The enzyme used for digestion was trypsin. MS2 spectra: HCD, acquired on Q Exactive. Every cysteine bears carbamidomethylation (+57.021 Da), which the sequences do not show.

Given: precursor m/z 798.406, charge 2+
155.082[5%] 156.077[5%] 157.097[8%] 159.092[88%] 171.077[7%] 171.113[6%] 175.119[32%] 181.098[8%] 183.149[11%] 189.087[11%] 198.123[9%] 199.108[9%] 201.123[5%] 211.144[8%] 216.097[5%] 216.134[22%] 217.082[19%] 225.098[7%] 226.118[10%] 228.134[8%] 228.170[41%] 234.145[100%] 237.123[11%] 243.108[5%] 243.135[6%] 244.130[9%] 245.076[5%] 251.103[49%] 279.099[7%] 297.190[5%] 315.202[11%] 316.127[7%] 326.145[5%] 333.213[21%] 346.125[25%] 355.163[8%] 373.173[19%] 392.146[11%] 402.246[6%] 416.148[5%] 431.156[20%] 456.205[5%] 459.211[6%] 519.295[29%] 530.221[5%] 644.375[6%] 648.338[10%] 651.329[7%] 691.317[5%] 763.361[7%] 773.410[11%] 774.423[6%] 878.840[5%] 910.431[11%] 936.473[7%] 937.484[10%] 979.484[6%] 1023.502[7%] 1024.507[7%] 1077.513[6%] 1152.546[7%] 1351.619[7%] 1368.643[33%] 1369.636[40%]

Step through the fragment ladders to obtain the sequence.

The precursor at m/z 798.406 with charge 2+ has a neutral mass of 1594.797 Da.

The y ladder begins at 19.018 (water plus a proton) and is read from the C-terminus:
y2 234.145: +215.127 = possibly K + S
y3 333.213: +99.068 = V
y4 519.295: +186.082 = W
y5 648.338: +129.043 = E
y6 763.361: +115.023 = D
y7 910.431: +147.070 = F
y8 1023.502: +113.071 = L/I
y9 1152.546: +129.044 = E
Beyond the last y ion, up to the whole peptide (MH+): 443.26 = a gap, not read here

b-ion series, N-terminus onward, starting at 1.007 (a proton):
b2 228.170: +227.163 = possibly K + V
b3 315.202: +87.032 = S
b? 1077.513: +762.311 = a gap, not read here

Across the two ladders, b 315.202 to the complement of y 1152.546: 129.06 = E

Result: [gap 227.163]SEELFDEWV[gap 215.127], incomplete where a mass is shown. I and L are not distinguished.

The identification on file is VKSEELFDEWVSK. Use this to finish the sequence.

VK weighs 227.163, for the gap of 227.163.
SK weighs 215.127, for the gap of 215.127.
Total: 1594.788 Da calculated, 1594.797 Da from the precursor.

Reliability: 99%
Peak identities:
- 159.092: Imm-W
- 189.087: internal SE-CO
- 211.144: b2-NH3
- 216.134: y2-H2O
- 217.082: internal SE
- 228.170: b2
- 234.145: y2
- 243.135: internal EL
- 245.076: internal DE
- 297.190: b3-H2O
- 315.202: b3
- 316.127: internal EW
- 333.213: y3
- 346.125: internal SEE
- 373.173: y6-H2O++
- 392.146: internal FDE
- 431.156: internal DEW
- 459.211: internal SEEL
- 519.295: y4
- 530.221: internal DEWV
- 648.338: y5
- 763.361: y6
- 910.431: y7
- 1023.502: y8
- 1024.507: y8 isotope
- 1077.513: b9
- 1152.546: y9
- 1351.619: y11-NH3
- 1368.643: y11
- 1369.636: y11 isotope